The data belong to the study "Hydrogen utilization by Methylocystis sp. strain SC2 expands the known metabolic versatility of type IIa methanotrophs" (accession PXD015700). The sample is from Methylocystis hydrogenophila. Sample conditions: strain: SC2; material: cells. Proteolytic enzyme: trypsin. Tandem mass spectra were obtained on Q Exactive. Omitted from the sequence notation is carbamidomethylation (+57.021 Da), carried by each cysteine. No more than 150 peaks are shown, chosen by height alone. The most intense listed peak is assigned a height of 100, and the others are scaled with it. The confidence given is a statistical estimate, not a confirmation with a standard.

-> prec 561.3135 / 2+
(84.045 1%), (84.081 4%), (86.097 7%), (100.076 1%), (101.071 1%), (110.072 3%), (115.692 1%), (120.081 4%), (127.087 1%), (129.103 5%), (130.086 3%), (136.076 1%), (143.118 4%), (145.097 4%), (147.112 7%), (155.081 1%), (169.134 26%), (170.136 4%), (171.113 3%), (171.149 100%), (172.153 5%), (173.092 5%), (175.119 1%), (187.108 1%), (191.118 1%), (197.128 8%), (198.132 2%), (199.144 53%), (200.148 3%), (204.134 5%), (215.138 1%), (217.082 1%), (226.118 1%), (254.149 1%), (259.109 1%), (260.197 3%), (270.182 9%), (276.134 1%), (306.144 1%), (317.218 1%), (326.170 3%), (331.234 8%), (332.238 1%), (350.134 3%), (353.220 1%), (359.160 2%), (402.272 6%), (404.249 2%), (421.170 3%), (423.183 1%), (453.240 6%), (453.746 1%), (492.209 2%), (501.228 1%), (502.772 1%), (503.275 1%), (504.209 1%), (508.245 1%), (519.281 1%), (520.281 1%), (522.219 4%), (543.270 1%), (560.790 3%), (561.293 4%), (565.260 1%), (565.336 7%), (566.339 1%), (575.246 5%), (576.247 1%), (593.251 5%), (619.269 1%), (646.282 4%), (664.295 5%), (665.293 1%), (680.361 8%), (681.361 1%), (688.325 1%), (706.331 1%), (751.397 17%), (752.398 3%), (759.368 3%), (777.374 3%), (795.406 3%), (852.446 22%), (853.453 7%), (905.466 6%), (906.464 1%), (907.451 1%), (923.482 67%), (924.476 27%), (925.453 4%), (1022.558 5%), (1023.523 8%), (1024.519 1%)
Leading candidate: VVATADYAALK
Match confidence: 99%
Cleavages seen: 10 of 10; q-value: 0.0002; Protein match: 3-hydroxyacyl-CoA dehydrogenase (EHO51_10640, A0A3G8M6E0); Protein positions: 395-405; Neutral mass: 1120.612 Da; Residues the ladder does not order: none
Peak annotations:
m/z 147.112: y1
m/z 260.197: y2
m/z 331.234: y3
m/z 402.272: y4
m/z 565.336: y5
m/z 680.361: y6
m/z 751.397: y7
m/z 852.446: y8
m/z 923.482: y9
m/z 1022.558: y10
m/z 199.144: b2
m/z 270.182: b3
m/z 129.103: y1-H2O
m/z 130.086: y1-NH3
m/z 905.466: y9-H2O
m/z 453.240: y9-H2O 2+
m/z 502.772: y10-H2O 2+
m/z 353.220: b4-H2O
m/z 171.149: a2
m/z 143.118: internal VA-CO
m/z 145.097: internal AT-CO
m/z 155.081: internal AT-H2O
m/z 171.113: internal VA
m/z 173.092: internal AT
m/z 306.144: internal YAA
m/z 350.134: internal ADY
m/z 421.170: internal ADYA
m/z 84.081: imm. K-NH3
m/z 86.097: imm. L/I
m/z 136.076: imm. Y
m/z 172.153: a2 isotope
m/z 200.148: b2 isotope
m/z 332.238: y3 isotope
m/z 453.746: y9-H2O 2+ isotope
m/z 503.275: y10-H2O 2+ isotope
m/z 566.339: y5 isotope
m/z 681.361: y6 isotope
m/z 752.398: y7 isotope
m/z 853.453: y8 isotope
m/z 906.464: y9-H2O isotope